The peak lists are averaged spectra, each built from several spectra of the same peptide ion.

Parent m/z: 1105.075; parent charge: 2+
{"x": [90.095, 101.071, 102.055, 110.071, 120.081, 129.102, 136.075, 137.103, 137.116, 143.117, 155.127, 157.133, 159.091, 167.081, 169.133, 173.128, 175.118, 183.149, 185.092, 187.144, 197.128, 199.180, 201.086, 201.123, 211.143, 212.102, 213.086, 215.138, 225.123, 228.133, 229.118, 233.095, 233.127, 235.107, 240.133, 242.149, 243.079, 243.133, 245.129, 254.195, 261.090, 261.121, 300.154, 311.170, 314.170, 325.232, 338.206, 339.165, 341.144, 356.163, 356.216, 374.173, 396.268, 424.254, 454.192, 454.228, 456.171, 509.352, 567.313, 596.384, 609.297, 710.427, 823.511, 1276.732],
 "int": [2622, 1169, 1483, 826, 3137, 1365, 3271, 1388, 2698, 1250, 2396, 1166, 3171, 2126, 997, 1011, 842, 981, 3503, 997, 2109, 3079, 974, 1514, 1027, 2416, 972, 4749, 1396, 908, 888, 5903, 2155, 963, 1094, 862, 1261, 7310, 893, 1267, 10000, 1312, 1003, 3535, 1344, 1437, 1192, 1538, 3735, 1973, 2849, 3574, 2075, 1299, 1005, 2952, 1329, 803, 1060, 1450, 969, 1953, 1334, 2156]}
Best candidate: EMLIADGIDPNELLNSLAAVK(-17.03)
Confidence: 60%
Other candidates: -
Identified fragments: [(261.090, "b2"), (374.173, "b3"), (211.143, "y2-H2O"), (243.079, "b2-H2O"), (356.163, "b3-H2O"), (102.055, "a1"), (233.095, "a2")]

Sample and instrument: The sample comes from Escherichia coli. Fragmentation = HCD.